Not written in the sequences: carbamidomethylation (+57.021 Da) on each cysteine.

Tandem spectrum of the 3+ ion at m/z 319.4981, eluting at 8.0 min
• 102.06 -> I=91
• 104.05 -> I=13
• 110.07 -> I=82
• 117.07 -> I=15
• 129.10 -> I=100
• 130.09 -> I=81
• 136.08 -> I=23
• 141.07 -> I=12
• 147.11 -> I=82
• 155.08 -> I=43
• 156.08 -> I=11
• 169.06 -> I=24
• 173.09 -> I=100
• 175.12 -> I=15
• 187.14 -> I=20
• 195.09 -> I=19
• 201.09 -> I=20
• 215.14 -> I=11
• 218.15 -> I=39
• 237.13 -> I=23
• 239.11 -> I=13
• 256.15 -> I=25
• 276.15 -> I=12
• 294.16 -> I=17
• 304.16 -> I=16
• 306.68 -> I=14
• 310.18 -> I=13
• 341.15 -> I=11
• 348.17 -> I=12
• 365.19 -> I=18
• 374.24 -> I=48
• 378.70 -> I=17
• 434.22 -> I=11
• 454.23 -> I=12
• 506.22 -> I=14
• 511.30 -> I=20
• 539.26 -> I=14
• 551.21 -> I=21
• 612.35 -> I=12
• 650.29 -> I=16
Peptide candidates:
* AEGSTHGVAK | 99%
Mods: none; Chemical formula: C39H65N13O15; Calculated monoisotopic mass: 955.4723 Da; Explained intensity: 70%; Backbone bonds with an ion: 6 of 9; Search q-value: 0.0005; Residues the ladder does not order: A1-E2, G3-S4, G7-V8
Ions assigned: 129.10 -> y1-H2O, 173.09 -> a2, 102.06 -> immonium E, 110.07 -> immonium H, 147.11 -> y1, 130.09 -> y1-NH3, 374.24 -> y4, 218.15 -> y2, 256.15 -> y5^2, 511.30 -> y5, 201.09 -> b2, 195.09 -> int HG, 365.19 -> int HGVA, 378.70 -> y8^2, 294.16 -> int HGV, 306.68 -> y6^2, 239.11 -> int TH, 612.35 -> y6, 434.22 -> y9-H2O^2

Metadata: Protein digestion was performed with trypsin. Measurements were performed with Q Exactive as the instrument.